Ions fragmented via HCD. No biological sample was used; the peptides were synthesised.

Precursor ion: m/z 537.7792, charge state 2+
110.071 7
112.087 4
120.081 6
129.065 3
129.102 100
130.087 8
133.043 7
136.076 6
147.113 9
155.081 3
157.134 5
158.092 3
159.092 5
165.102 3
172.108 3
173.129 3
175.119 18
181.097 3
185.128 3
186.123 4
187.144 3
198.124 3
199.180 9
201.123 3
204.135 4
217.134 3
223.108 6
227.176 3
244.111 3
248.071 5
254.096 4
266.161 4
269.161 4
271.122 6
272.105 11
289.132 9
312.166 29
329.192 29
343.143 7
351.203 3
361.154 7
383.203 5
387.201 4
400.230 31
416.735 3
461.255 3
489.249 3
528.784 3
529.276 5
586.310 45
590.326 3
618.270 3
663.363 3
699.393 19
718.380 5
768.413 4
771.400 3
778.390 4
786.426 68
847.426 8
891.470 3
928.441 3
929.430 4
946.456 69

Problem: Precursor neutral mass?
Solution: The m/z less the proton mass (1.00728), all multiplied by 2, is 1073.544 Da.

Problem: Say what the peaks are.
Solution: 112.087 -> R-NH3 immonium, 133.043 -> C(cam) immonium, 155.081 -> internal-PG, 158.092 -> y1-NH3, 159.092 -> W immonium, 173.129 -> internal-SL-CO, 175.119 -> y1, 201.123 -> internal-SL, 248.071 -> internal-C(cam)S, 271.122 -> b2-H2O, 272.105 -> b2-NH3, 289.132 -> b2, 312.166 -> y3-NH3, 329.192 -> y3, 343.143 -> internal-C(cam)SL-H2O, 361.154 -> internal-C(cam)SL, 383.203 -> y4-NH3, 387.201 -> internal-SLW, 400.230 -> y4, 461.255 -> a4, 489.249 -> b4, 586.310 -> y5, 699.393 -> y6, 768.413 -> y7-H2O, 786.426 -> y7, 928.441 -> y8-H2O, 929.430 -> y8-NH3, 946.456 -> y8

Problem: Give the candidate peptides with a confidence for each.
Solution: {"KC(cam)SLWAPGR": 0.99}

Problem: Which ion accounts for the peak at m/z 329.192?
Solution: At m/z 329.192: y3, corresponding to the last 3 residues (PGR), charge 1+.

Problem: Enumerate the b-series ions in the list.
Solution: b2 and b4.

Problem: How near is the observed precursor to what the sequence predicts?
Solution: Calculated m/z 537.7793 implies an error of -0.2 ppm.

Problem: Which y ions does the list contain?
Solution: y1, y3, y4, y5, y6, y7 and y8.